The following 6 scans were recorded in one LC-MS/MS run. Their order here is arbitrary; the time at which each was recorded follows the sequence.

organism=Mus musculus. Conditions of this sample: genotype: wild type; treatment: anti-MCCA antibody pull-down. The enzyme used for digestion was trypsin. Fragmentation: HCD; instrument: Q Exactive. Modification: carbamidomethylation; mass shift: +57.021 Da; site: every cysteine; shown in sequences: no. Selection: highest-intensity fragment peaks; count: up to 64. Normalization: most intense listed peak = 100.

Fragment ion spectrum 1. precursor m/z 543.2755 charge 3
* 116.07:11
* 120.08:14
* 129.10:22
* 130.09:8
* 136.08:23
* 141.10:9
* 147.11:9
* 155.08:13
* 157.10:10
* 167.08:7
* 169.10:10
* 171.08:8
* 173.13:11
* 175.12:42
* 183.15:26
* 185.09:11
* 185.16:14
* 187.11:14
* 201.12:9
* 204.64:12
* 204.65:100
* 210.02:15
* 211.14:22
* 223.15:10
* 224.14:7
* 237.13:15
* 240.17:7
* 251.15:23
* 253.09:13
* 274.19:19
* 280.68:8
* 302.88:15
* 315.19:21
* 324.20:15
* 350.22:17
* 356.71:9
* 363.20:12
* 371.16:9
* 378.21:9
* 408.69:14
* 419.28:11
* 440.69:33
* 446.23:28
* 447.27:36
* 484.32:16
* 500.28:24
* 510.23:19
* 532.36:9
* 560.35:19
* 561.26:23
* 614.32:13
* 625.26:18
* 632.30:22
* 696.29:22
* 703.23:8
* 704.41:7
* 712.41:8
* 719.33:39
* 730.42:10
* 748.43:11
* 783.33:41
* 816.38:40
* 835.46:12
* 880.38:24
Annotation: 175.12 is y1 +R; 363.20 is y3 +ST; 510.23 is y4 +M(ox); 625.26 is y5 +D; 696.29 is y6 +A; 783.33 is y7 +S; 880.38 is y8 +P; 440.69 is y8^2; 211.14 is b2 +PL; 447.27 is b4 +VH; 224.14 is b4^2; 560.35 is b5 +L; 280.68 is b5^2; 324.20 is b6^2 +S; 748.43 is b7 +T; 446.23 is y4-64; 561.26 is y5-64; 632.30 is y6-64; 719.33 is y7-64; 816.38 is y8-64; 408.69 is y8-64^2; 315.19 is b6-18^2; 730.42 is b7-18; 183.15 is a2; 419.28 is a4; 532.36 is a5; 350.22 is internal LVH; 371.16 is internal PSAD
Peptide call: PLVHLSTPSADM(ox)STR (0.99)
Retention time: 15.1 min

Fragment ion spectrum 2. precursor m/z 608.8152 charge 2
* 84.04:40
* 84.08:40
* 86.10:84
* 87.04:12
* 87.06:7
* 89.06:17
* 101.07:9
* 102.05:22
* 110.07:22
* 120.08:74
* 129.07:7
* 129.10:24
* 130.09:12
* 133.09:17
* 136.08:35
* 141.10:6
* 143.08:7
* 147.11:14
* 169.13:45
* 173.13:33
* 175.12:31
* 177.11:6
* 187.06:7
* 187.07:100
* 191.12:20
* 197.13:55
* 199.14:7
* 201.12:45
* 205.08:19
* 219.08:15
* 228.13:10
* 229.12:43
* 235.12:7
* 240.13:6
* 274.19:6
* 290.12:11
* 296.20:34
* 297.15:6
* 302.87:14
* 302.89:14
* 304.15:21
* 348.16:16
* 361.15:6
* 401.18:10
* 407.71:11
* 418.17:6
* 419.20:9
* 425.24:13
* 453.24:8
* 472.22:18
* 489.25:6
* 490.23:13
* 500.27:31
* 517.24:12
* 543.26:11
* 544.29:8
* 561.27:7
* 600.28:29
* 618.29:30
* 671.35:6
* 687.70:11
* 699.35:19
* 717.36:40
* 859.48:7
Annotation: 205.08 is y2 +EG; 304.15 is y3 +V; 500.27 is y5 +PV; 201.12 is b2 +SI; 348.16 is b3 +M(ox); 419.20 is b4 +A; 490.23 is b5 +A; 561.27 is b6 +A; 618.29 is b7 +G; 717.36 is b8 +V; 187.07 is y2-18; 401.18 is b4-18; 472.22 is b5-18; 543.26 is b6-18; 600.28 is b7-18; 699.35 is b8-18; 173.13 is a2; 101.07 is internal AG-28; 129.07 is internal AG; 143.08 is internal AA; 169.13 is internal VP-28; 197.13 is internal VP; 199.14 is internal VV; 219.08 is internal M(ox)A; 228.13 is internal AGV; 229.12 is internal VE; 290.12 is internal M(ox)AA; 296.20 is internal VPV; 361.15 is internal M(ox)AAA; 425.24 is internal PVVE; 84.04 is imm(E-18); 86.10 is imm(L/I); 102.05 is imm(E)
Peptide call: SIM(ox)AAAGVPVVEG (0.99)
Retention time: 21.5 min

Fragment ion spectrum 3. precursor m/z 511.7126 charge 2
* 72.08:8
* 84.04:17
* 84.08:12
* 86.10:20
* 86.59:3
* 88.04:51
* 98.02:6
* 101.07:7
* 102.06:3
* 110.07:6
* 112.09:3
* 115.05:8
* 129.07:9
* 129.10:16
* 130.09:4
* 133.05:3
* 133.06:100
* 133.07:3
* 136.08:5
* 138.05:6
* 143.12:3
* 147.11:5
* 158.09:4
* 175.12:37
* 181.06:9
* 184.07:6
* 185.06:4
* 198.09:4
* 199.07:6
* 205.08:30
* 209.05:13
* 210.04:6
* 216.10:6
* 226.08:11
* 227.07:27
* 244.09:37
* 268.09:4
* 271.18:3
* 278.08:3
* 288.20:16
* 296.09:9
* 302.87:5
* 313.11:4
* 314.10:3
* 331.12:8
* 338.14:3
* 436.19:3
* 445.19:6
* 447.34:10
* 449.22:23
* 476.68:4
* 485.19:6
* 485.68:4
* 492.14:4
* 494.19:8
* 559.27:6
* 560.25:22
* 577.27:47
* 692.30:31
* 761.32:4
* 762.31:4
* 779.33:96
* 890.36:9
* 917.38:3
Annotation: 175.12 is y1 +R; 288.20 is y2 +L; 577.27 is y4 +Q(deam)C; 692.30 is y5 +D; 779.33 is y6 +S; 244.09 is b2 +DQ; 331.12 is b3 +S; 158.09 is y1-17; 271.18 is y2-17; 559.27 is y4-18; 560.25 is y4-17; 338.14 is y5-17^2; 761.32 is y6-18; 890.36 is y7-17; 445.19 is y7-18^2; 226.08 is b2-18; 227.07 is b2-17; 313.11 is b3-18; 314.10 is b3-17; 88.04 is a1; 216.10 is a2; 492.14 is internal SDQ(deam)C; 84.04 is imm(Q-17); 86.10 is imm(L/I); 101.07 is imm(Q); 112.09 is imm(R-17)
Peptide call: DQSDQ(deam)CLR (0.90)
Retention time: 8.2 min

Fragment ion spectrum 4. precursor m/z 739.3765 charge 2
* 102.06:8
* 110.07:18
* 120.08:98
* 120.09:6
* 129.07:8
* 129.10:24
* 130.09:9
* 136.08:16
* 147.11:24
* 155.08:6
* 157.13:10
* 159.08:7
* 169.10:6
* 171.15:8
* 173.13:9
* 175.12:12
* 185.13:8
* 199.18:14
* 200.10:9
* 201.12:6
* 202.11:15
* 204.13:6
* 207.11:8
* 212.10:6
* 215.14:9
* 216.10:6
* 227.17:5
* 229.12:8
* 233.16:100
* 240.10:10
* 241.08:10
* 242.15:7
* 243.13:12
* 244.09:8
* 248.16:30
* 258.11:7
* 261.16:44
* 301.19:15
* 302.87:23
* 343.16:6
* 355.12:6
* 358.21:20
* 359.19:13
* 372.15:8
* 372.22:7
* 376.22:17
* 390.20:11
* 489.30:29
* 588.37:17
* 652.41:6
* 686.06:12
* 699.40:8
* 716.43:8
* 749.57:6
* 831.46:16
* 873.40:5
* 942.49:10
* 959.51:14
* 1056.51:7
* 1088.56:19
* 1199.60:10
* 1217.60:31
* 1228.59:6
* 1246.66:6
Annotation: 147.11 is y1 +K; 248.16 is y2 +T; 376.22 is y3 +Q; 489.30 is y4 +L; 588.37 is y5 +V; 716.43 is y6 +Q; 831.46 is y7 +N(deam); 959.51 is y8 +Q; 1088.56 is y9 +Q(deam); 1217.60 is y10 +E; 261.16 is b2 +FL; 390.20 is b3 +E; 129.10 is y1-18; 130.09 is y1-17; 358.21 is y3-18; 359.19 is y3-17; 699.40 is y6-17; 942.49 is y8-17; 1199.60 is y10-18; 233.16 is a2; 215.14 is internal LE-28; 216.10 is internal QN(deam)-28; 242.15 is internal LQ; 243.13 is internal LE; 244.09 is internal QN(deam); 258.11 is internal Q(deam)Q; 343.16 is internal N(deam)QV; 372.15 is internal QN(deam)Q; 102.06 is imm(E); 120.08 is imm(F)
Peptide call: FLEQ(deam)QN(deam)QVLQTK (0.95)
Retention time: 19.2 min

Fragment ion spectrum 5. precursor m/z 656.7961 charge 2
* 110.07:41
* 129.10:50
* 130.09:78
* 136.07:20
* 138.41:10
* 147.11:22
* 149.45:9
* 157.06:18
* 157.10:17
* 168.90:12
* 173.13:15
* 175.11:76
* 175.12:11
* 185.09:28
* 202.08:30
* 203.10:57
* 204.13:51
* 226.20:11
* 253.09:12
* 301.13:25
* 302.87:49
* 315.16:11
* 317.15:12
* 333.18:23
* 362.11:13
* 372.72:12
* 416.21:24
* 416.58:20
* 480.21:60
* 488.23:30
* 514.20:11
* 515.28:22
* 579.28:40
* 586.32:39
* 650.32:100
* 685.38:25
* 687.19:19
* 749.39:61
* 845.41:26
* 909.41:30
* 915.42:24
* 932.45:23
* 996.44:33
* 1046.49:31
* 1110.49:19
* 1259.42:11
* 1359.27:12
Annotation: 147.11 is y1 +K; 204.13 is y2 +G; 333.18 is y3 +E; 480.21 is y4 +M(ox); 579.28 is y5 +V; 650.32 is y6 +A; 749.39 is y7 +V; 909.41 is y8 +C; 996.44 is y9 +S; 1110.49 is y10 +N; 203.10 is b2 +TT; 317.15 is b3 +N; 129.10 is y1-18; 130.09 is y1-17; 315.16 is y3-18; 416.21 is y4-64; 515.28 is y5-64; 586.32 is y6-64; 685.38 is y7-64; 845.41 is y8-64; 932.45 is y9-64; 1046.49 is y10-64; 185.09 is b2-18; 175.11 is a2; 202.08 is internal NS; 362.11 is internal NSC
Peptide call: TTNSCVAVM(ox)EGK (0.99)
Retention time: 7.8 min

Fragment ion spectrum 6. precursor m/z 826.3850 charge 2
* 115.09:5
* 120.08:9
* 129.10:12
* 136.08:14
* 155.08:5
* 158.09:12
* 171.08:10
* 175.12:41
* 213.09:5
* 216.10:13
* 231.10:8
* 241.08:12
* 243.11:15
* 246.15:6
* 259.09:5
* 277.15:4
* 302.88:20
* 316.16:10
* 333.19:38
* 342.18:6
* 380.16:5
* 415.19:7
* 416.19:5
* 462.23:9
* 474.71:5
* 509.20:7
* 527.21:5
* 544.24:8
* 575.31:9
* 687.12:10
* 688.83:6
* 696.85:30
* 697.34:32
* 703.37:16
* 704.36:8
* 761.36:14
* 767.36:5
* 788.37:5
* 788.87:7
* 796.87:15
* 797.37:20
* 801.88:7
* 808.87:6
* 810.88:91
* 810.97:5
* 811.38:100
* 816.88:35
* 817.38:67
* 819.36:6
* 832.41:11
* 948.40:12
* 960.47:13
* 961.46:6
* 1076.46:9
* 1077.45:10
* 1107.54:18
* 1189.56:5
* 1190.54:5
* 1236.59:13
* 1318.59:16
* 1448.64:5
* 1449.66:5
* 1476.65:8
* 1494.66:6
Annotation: 175.12 is y1 +R; 246.15 is y2 +A; 333.19 is y3 +S; 462.23 is y4 +E; 575.31 is y5 +L; 703.37 is y6 +Q; 832.41 is y7 +E; 960.47 is y8 +Q; 1107.54 is y9 +F; 1236.59 is y10 +E; 696.85 is y11^2 +R; 761.36 is y12^2 +E; 416.19 is b3 +(carb)-SER; 1077.45 is b8; 1190.54 is b9 +L; 158.09 is y1-17; 316.16 is y3-17; 817.38 is p-18^2; 415.19 is internal ERE; 120.08 is imm(F); 697.34 is y11^2 M+1
Peptide call: (carb)-SEREFQEQLESAR (0.90)
Retention time: 20.5 min